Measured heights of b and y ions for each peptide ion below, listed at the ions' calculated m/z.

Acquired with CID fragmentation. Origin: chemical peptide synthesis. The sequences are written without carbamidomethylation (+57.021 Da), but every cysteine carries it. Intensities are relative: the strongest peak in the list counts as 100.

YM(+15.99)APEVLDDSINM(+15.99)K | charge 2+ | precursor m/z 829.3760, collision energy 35
294.148(3.6) "y2"
311.106(17.8) "b2"
382.143(21.4) "b3"
408.191(9.3) "y3"
419.684(0.8) "y7++"
476.226(8.7) "y8++"
479.196(2.1) "b4"
521.275(4.9) "y4"
590.282(8.3) "y10++"
608.238(20.8) "b5"
608.307(20.8) "y5"
638.808(14.3) "y11++"
674.327(39.6) "y12++"
707.307(24.2) "b6"
723.334(16.4) "y6"
747.844(6.5) "y13++"
820.391(100.0) "b7"
838.361(22.9) "y7"
935.418(12.4) "b8"
951.445(45.2) "y8"
1050.445(21.7) "b9"
1050.514(21.7) "y9"
1137.477(2.0) "b10"
1179.556(10.0) "y10"
1250.561(7.8) "b11"
1276.609(99.6) "y11"
1347.646(55.6) "y12"
1364.604(4.0) "b12"
1494.682(1.1) "y13"
1511.639(3.6) "b13"

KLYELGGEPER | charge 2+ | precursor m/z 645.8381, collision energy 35
242.186(6.9) "b2"
294.143(0.3) "y5++"
304.162(0.8) "y2"
324.192(0.3) "b5++"
379.196(0.3) "y7++"
381.213(0.3) "b7++"
401.214(66.4) "y3"
405.250(6.0) "b3"
494.261(0.7) "b9++"
525.249(1.8) "y9++"
530.257(7.3) "y4"
534.292(9.3) "b4"
558.782(0.2) "b10++"
581.791(3.4) "y10++"
587.278(25.4) "y5"
704.398(7.3) "b6"
757.384(64.9) "y7"
761.419(3.6) "b7"
886.427(45.1) "y8"
890.462(33.9) "b8"
987.515(0.7) "b9"
1049.490(100.0) "y9"
1116.557(10.9) "b10"
1162.574(48.1) "y10"

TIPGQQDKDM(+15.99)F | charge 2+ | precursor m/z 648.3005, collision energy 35
215.139(0.7) "b2"
312.192(0.1) "b3"
313.122(0.5) "y2"
336.139(0.1) "y5++"
369.213(0.1) "b4"
400.168(0.1) "y6++"
428.149(0.3) "y3"
434.730(0.1) "b8++"
464.197(0.2) "y7++"
492.243(0.2) "b9++"
497.272(0.1) "b5"
541.235(100.0) "y9++"
556.244(1.8) "y4"
565.761(3.6) "b10++"
597.777(0.2) "y10++"
625.330(0.4) "b6"
671.271(0.6) "y5"
740.357(0.1) "b7"
799.329(0.6) "y6"
868.452(0.3) "b8"
927.388(0.1) "y7"
983.479(0.4) "b9"
984.409(0.6) "y8"
1081.462(7.5) "y9"
1130.515(0.1) "b10"

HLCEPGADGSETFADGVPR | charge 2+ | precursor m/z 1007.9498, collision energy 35
371.240(0.8) "y3"
411.181(3.8) "b3"
428.262(45.1) "y4"
496.246(0.5) "y9++"
539.762(1.4) "y10++"
540.224(33.2) "b4"
543.289(5.0) "y5"
568.273(0.7) "y11++"
614.326(5.0) "y6"
627.756(0.2) "b12++"
637.276(1.6) "b5"
661.305(0.3) "y13++"
694.298(2.1) "b6"
701.291(0.5) "b13++"
736.809(0.3) "b14++"
738.342(13.8) "y15++"
761.394(6.2) "y7"
765.335(7.5) "b7"
794.323(0.5) "b15++"
802.863(0.9) "y16++"
822.833(0.2) "b16++"
862.442(15.7) "y8"
872.368(0.8) "b17++"
880.362(45.7) "b8"
882.878(3.8) "y17++"
920.894(1.5) "b18++"
937.383(1.9) "b9"
939.420(4.8) "y18++"
991.484(6.6) "y9"
1024.415(1.1) "b10"
1078.516(4.0) "y10"
1135.538(74.4) "y11"
1153.458(6.2) "b11"
1250.565(15.7) "y12"
1254.505(3.0) "b12"
1321.602(4.3) "y13"
1378.623(7.9) "y14"
1401.574(4.0) "b13"
1472.611(3.1) "b14"
1475.676(100.0) "y15"
1587.638(41.5) "b15"
1604.719(18.9) "y16"
1644.659(1.0) "b16"
1743.728(10.5) "b17"
1764.749(34.5) "y17"
1840.781(0.7) "b18"
1877.833(2.4) "y18"

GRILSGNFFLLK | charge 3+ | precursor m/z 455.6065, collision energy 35
147.113(26.8) "y1"
187.144(9.6) "y3++"
214.130(4.2) "b2"
220.653(2.6) "b4++"
260.197(33.1) "y2"
264.169(20.8) "b5++"
292.679(12.6) "b6++"
327.214(43.4) "b3"
334.213(46.6) "y5++"
349.701(39.2) "b7++"
373.281(50.0) "y3"
391.234(38.2) "y6++"
419.745(32.9) "y7++"
423.235(100.0) "b8++"
440.298(55.3) "b4"
463.261(16.1) "y8++"
496.769(21.6) "b9++"
519.803(8.2) "y9++"
520.349(93.9) "y4"
527.330(23.5) "b5"
553.311(98.0) "b10++"
576.345(25.9) "y10++"
584.352(23.0) "b6"
609.853(39.9) "b11++"
654.395(7.5) "y11++"
667.418(59.8) "y5"
698.394(18.5) "b7"
781.461(17.4) "y6"
838.482(8.9) "y7"
845.463(4.4) "b8"
925.514(5.7) "y8"
1105.615(0.8) "b10"

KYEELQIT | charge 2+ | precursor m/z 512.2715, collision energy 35
233.150(28.9) "y2"
292.166(1.3) "b2"
361.208(18.7) "y3"
396.200(17.2) "b6++"
421.208(7.9) "b3"
452.742(100.0) "b7++"
474.292(7.4) "y4"
550.251(10.7) "b4"
603.335(6.3) "y5"
663.335(32.1) "b5"
732.377(1.4) "y6"
791.393(95.7) "b6"
895.441(0.4) "y7"
904.477(94.5) "b7"

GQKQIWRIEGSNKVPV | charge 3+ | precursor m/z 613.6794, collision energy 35
186.087(0.4) "b2"
215.139(22.4) "y2"
278.166(0.1) "b5++"
314.182(2.6) "b3"
314.207(2.6) "y3"
322.192(0.1) "y6++"
371.206(0.3) "b6++"
415.224(0.1) "y8++"
442.241(1.4) "b4"
442.302(1.4) "y4"
449.256(1.1) "b7++"
505.798(0.7) "b8++"
549.817(2.2) "y10++"
556.345(4.0) "y5"
570.320(5.5) "b9++"
598.830(1.6) "b10++"
642.346(0.5) "b11++"
642.857(2.6) "y11++"
643.377(2.3) "y6"
699.368(6.2) "b12++"
699.399(6.2) "y12++"
700.399(3.8) "y7"
741.404(1.3) "b6"
763.415(39.2) "b13++"
763.428(39.2) "y13++"
812.950(100.0) "b14++"
827.475(7.3) "y14++"
829.441(1.0) "y8"
861.476(1.0) "b15++"
891.505(0.1) "y15++"
897.505(0.7) "b7"
942.525(0.7) "y9"
1010.589(0.5) "b8"
1098.627(0.1) "y10"
1139.632(1.2) "b9"
1196.653(0.2) "b10"
1283.686(0.1) "b11"
1284.706(0.1) "y11"
1397.728(0.1) "b12"
1397.790(0.1) "y12"
1525.823(0.1) "b13"
1525.849(0.1) "y13"

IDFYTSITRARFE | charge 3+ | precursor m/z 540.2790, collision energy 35
229.118(34.2) "b2"
295.129(0.8) "y2"
339.688(0.9) "y5++"
376.187(9.5) "b3"
390.212(2.3) "y6++"
446.754(3.6) "y7++"
451.230(0.5) "y3"
522.267(3.9) "y4"
540.793(0.8) "y9++"
549.285(0.5) "b9++"
584.803(0.2) "b10++"
640.298(0.9) "b5"
662.854(0.5) "b11++"
678.368(0.2) "y5"
727.330(0.5) "b6"
736.388(1.2) "b12++"
753.373(100.0) "y12++"
779.416(0.1) "y6"
840.414(0.1) "b7"
892.500(0.1) "y7"
941.461(0.1) "b8"
979.532(0.1) "y8"
1080.580(0.1) "y9"
1097.563(0.1) "b9"

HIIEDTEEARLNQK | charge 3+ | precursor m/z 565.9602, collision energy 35
182.621(0.1) "b3++"
195.111(0.1) "y3++"
247.142(0.1) "b4++"
251.150(12.8) "b2"
275.171(0.3) "y2"
304.656(0.1) "b5++"
329.703(0.1) "y5++"
355.179(0.6) "b6++"
364.234(1.7) "b3"
365.222(7.6) "y6++"
389.214(1.0) "y3"
419.701(0.2) "b7++"
429.743(2.1) "y7++"
484.222(0.4) "b8++"
493.277(1.4) "b4"
494.265(0.5) "y8++"
502.298(0.9) "y4"
544.788(22.3) "y9++"
597.791(2.1) "b10++"
602.302(4.7) "y10++"
608.304(8.2) "b5"
654.333(1.3) "b11++"
658.399(2.1) "y5"
666.823(10.0) "y11++"
709.352(1.4) "b6"
711.355(4.2) "b12++"
723.365(100.0) "y12++"
729.437(1.4) "y6"
775.384(7.9) "b13++"
779.907(28.3) "y13++"
838.394(1.7) "b7"
858.479(1.5) "y7"
967.437(1.8) "b8"
987.522(0.3) "y8"
1038.474(0.3) "b9"
1088.569(0.3) "y9"
1194.575(0.1) "b10"
1203.596(0.5) "y10"
1307.659(0.1) "b11"
1332.639(0.2) "y11"
1421.702(0.1) "b12"

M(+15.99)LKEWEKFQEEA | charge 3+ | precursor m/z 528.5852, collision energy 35
195.114(0.3) "b3++"
219.098(5.7) "y2"
259.636(0.2) "b4++"
261.127(1.5) "b2"
348.140(3.1) "y3"
352.675(3.9) "b5++"
376.185(0.5) "y6++"
389.222(1.2) "b3"
417.197(14.8) "b6++"
476.199(6.1) "y4"
481.244(7.5) "b7++"
518.264(3.3) "b4"
554.778(3.5) "b8++"
598.267(0.3) "y9++"
618.808(39.2) "b9++"
623.267(3.6) "y5"
662.314(4.8) "y10++"
683.329(100.0) "b10++"
704.344(1.7) "b5"
718.856(1.3) "y11++"
751.362(5.4) "y6"
833.386(5.7) "b6"
961.481(0.2) "b7"
1108.550(0.4) "b8"
1236.608(0.2) "b9"

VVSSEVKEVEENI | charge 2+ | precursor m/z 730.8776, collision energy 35
246.145(10.1) "y2"
286.176(3.5) "b3"
365.211(0.2) "b7++"
373.208(5.6) "b4"
375.187(9.4) "y3"
479.266(0.2) "b9++"
502.251(17.9) "b5"
504.230(22.8) "y4"
543.787(3.9) "b10++"
544.777(0.6) "y9++"
601.319(25.3) "b6"
603.298(5.6) "y5"
608.309(15.8) "b11++"
631.809(5.9) "y11++"
665.330(41.5) "b12++"
681.343(1.4) "y12++"
729.414(0.1) "b7"
858.457(10.3) "b8"
860.436(23.0) "y7"
957.525(100.0) "b9"
959.504(20.7) "y8"
1086.568(43.2) "b10"
1088.547(5.2) "y9"
1175.579(3.8) "y10"
1215.610(41.2) "b11"
1262.611(20.4) "y11"
1329.653(5.3) "b12"
1361.679(0.2) "y12"